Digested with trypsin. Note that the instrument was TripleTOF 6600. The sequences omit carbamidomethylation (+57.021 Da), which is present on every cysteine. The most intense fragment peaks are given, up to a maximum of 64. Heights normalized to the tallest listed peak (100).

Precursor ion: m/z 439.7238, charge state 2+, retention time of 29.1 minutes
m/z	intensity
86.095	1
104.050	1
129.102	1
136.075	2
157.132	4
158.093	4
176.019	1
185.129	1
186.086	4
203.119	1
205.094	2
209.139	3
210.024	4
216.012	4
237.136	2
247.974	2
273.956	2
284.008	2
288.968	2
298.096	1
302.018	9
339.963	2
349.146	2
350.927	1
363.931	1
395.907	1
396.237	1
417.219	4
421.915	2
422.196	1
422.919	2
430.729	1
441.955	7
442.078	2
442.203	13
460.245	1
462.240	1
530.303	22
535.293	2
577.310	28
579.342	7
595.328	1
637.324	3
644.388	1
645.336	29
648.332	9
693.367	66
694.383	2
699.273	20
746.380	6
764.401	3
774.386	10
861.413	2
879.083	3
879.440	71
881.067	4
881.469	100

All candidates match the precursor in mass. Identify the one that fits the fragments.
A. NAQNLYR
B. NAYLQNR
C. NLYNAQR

NAYLQNR (B). Tally of matched b and y ions: 3 for A, 7 for B and 1 for C.

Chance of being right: 0.90
Ions assigned:
- y3, 417.219
- y4, 530.303
- y5, 693.367
- y6, 764.401
- b2, 186.086
- b3, 349.146
- b4, 462.240
- a2, 158.093
- imm(L/I), 86.095
- imm(Y), 136.075